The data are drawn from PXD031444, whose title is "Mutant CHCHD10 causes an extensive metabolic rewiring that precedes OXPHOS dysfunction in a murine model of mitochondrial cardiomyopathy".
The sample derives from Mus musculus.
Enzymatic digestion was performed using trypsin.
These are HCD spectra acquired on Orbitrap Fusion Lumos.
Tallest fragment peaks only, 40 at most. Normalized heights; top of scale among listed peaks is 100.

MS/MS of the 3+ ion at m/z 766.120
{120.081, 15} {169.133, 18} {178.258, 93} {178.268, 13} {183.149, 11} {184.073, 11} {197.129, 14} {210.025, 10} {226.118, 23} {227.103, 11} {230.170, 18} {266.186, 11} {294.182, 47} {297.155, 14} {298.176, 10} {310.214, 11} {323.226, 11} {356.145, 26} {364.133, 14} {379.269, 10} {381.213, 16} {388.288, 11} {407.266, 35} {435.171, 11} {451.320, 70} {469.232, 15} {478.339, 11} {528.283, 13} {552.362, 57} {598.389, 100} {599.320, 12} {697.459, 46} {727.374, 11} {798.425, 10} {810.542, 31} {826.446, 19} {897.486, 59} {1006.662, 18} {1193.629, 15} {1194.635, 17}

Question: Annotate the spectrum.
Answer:
m/z 451.32: y1 +K(+304.21)
m/z 598.39: y2 +F
m/z 697.46: y3 +V
m/z 810.54: y4 +L
m/z 1006.66: y6 +PV
m/z 552.36: y7^2 +P
m/z 599.32: b6
m/z 897.49: b9 +AQV
m/z 1193.63: b12 +PQA
m/z 169.13: VP-28 internal
m/z 197.13: VP internal
m/z 226.12: PQ internal
m/z 294.18: PPV internal
m/z 297.16: PQA internal
m/z 310.21: PVL internal
m/z 381.21: PPSV internal
m/z 407.27: PPVL internal
m/z 528.28: PPSVF internal
m/z 120.08: Imm-F
m/z 1194.64: b12 iso1

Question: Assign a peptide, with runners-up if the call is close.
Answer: APPSVFAQVPQAPPVLVFK(+304.21) (0.99)